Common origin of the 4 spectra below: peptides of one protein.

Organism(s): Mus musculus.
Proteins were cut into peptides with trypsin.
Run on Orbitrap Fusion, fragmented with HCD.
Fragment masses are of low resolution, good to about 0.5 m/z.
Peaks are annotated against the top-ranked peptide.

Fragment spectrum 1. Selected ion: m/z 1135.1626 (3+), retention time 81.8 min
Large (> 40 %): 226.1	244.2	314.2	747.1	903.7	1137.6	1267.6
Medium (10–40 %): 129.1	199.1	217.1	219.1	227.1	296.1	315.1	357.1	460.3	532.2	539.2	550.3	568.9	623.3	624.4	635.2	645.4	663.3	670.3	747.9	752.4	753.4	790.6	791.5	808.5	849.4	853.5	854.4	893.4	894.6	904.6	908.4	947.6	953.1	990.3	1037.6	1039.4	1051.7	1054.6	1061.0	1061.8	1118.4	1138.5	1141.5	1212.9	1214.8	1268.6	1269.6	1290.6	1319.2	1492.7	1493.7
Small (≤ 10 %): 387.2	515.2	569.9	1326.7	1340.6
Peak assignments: 199.1 b(2)-H2O, 217.1 b(2), 226.1 y(2)-H2O, 244.2 y(2), 460.3 y(4), 532.2 b(5)-H2O, 550.3 b(5), 568.9 y(9)++, 623.3 y(5), 645.4 b(6)-H2O, 663.3 b(6), 747.1 y(12)++, 752.4 y(6), 790.6 y(13)++, 853.5 y(7), 854.4 y(7) iso1, 894.6 y(15)-H2O++, 903.7 y(15)++, 1039.4 y(8), 1141.5 b(10), 1267.6 y(10), 1268.6 y(10) iso1, 1326.7 b(24)++, 1340.6 b(12), 1492.7 y(12)
Match: SEGFELYNNSAQNGSPESPQMPWTEYSEPK (0.99)

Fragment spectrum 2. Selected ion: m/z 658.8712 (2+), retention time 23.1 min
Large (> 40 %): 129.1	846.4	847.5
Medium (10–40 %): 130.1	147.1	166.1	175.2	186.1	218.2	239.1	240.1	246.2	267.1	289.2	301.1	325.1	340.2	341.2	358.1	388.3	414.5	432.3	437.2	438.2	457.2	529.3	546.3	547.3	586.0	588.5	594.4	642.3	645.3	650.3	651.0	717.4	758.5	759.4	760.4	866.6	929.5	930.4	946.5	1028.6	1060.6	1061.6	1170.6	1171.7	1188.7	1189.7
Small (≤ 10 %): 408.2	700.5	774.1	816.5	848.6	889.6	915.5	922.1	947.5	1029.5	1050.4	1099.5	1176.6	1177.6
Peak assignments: 129.1 y(1)-H2O, 147.1 y(1), 218.2 y(2), 239.1 b(2)-H2O, 240.1 b(2)-NH3, 289.2 y(3), 388.3 y(4), 586.0 b(12)++ or y(12)-H2O++, 588.5 y(6), 758.5 y(8), 816.5 b(8), 889.6 y(9), 929.5 b(9), 930.4 b(9) iso1, 946.5 y(10), 947.5 y(10) iso1, 1028.6 b(10), 1029.5 b(10) iso1, 1060.6 y(11), 1061.6 y(11) iso1, 1099.5 b(11), 1170.6 b(12), 1188.7 y(12), 1189.7 y(12) iso1
Match: KQNGMGLSIVAAK (0.99)

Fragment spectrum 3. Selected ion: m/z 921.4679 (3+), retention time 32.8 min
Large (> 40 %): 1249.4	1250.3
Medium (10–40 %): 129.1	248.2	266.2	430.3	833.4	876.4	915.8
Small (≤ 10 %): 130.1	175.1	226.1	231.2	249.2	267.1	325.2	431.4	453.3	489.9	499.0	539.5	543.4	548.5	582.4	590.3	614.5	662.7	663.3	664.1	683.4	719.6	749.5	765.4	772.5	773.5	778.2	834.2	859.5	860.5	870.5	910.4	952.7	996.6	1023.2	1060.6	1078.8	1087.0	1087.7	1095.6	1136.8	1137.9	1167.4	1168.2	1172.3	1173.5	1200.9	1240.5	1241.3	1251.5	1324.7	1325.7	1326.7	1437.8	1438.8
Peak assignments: 175.1 y(1), 248.2 b(2)-H2O, 266.2 b(2), 430.3 y(4), 431.4 y(4) iso1, 499.0 y(10)++, 543.4 y(5), 548.5 y(11)++, 772.5 y(8), 773.5 y(8) iso1, 833.4 y(25)+++, 859.5 y(9), 860.5 y(9) iso1, 915.8 p-H2O+++, 952.7 b(18)++, 996.6 y(10), 1023.2 y(20)++, 1087.0 y(21)++, 1095.6 y(11), 1136.8 y(22)++, 1167.4 b(23)++, 1200.9 y(24)++, 1249.4 y(25)++, 1324.7 y(14), 1437.8 y(15), 1438.8 b(13)
Match: HKPGAVQETTFELGGDVHSGTALPASR (0.99)

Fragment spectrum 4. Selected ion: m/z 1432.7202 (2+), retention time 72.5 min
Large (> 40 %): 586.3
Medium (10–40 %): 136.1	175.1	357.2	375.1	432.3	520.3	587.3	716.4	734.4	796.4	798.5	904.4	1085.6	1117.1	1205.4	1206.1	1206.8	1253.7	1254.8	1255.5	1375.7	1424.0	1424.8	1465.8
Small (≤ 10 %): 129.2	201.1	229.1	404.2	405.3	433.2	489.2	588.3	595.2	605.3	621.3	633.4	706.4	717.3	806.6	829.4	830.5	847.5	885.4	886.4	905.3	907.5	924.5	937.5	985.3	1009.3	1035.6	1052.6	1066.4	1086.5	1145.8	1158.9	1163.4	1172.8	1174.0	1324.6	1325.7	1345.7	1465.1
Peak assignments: 136.1 imm. Y, 175.1 y(1), 201.1 a(2), 229.1 b(2), 357.2 b(3), 489.2 y(3), 520.3 b(4), 586.3 y(4), 587.3 y(4) iso1, 605.3 a(5), 633.4 b(5), 706.4 a(6), 716.4 b(6)-H2O, 734.4 b(6), 798.5 y(6), 829.4 b(7)-H2O, 847.5 b(7), 885.4 y(7), 886.4 y(7) iso1, 1085.6 y(9), 1086.5 y(9) iso1, 1254.8 y(22)++, 1345.7 b(24)++, 1375.7 y(24)++, 1424.0 p-H2O++
Match: DLQYITISKEELSSGDSLSPDPWKR (0.99)

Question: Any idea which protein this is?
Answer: Afadin (Afdn, Q9QZQ1).